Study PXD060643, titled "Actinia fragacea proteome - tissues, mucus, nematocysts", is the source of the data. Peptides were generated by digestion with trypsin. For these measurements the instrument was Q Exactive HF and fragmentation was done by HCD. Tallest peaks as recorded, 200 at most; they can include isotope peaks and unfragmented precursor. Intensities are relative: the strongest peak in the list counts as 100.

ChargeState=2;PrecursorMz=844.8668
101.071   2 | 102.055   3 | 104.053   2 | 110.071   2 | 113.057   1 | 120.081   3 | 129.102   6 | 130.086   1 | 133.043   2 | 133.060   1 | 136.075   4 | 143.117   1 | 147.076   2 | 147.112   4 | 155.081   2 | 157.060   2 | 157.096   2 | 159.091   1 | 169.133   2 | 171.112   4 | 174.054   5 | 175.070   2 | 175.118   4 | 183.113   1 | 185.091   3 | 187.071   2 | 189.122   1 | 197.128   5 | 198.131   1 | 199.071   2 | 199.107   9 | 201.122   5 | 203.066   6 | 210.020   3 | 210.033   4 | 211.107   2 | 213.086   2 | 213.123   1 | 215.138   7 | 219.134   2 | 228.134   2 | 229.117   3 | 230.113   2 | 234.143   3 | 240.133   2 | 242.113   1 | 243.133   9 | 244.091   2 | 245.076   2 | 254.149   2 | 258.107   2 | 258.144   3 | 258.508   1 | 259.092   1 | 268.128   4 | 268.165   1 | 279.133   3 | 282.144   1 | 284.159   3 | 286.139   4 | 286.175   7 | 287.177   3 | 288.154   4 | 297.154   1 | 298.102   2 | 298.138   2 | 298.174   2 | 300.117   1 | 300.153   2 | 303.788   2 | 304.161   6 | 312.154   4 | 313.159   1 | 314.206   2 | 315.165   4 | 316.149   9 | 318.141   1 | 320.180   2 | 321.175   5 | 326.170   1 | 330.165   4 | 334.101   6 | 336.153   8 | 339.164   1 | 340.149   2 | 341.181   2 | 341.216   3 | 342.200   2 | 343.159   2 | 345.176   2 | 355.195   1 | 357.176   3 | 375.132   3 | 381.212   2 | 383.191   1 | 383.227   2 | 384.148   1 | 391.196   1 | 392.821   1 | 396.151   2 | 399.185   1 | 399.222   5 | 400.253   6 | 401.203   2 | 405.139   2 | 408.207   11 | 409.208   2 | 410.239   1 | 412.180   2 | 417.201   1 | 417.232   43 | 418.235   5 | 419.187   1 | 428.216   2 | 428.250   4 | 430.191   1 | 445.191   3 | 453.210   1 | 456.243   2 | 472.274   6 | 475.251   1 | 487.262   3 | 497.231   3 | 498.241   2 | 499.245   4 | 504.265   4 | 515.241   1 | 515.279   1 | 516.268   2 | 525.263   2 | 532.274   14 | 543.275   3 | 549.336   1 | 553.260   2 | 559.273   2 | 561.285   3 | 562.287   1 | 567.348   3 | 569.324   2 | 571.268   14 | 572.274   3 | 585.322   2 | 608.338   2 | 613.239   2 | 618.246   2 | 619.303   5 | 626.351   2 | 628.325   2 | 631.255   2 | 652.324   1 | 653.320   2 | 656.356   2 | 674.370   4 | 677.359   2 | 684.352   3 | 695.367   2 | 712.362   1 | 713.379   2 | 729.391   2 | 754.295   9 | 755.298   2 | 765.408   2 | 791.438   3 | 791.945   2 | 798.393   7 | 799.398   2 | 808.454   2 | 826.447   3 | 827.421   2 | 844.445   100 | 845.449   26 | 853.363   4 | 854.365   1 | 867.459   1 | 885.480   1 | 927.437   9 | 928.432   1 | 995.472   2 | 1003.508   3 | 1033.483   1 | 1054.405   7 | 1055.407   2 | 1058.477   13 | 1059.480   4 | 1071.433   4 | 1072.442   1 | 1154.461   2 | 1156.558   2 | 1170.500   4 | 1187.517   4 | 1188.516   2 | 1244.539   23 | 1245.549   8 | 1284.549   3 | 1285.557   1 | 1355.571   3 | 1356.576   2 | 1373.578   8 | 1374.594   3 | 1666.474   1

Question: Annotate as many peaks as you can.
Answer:
mz,ion
1244.539,y11
571.268,y5
1058.477,y9
408.207,y4
927.437,y8
316.149,b3
1245.549,y11 13C
1373.578,y12
798.393,y7
203.066,b2
129.102,y1-H2O
321.175,y3
1059.480,y9 13C
1170.500,y10-NH3
147.112,y1
136.075,immonium Y
288.154,a3
1187.517,y10
375.132,internal MEN
684.352,y6
572.274,y5 13C
445.191,b4
102.055,immonium E
1355.571,y12-H2O
234.143,y2
357.176,internal ENI
553.260,y5-H2O
175.070,a2
631.255,b6
1188.516,y10 13C
799.398,y7 13C
1356.576,y12-H2O 13C
409.208,y4 13C
104.053,immonium M
613.239,b6-H2O
298.138,b3-H2O
300.153,internal LEG
130.086,y1-NH3
339.164,internal ENI-H2O
928.432,y8 13C
391.196,internal NIY
282.144,internal LEG-H2O

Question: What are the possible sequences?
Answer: SDLEGEMENIYSSSK
Chance of being right: 99%

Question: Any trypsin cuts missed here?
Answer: Missed sites: 0.

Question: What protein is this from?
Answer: Angiotensin-converting enzyme (LOC116302489, A0A6P8IMP8, Actinia tenebrosa), residues 147 to 161.

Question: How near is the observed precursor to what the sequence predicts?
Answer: Error -3.3 ppm vs. calculated m/z 844.8696.

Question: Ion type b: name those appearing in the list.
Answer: b2, b3, b4 and b6.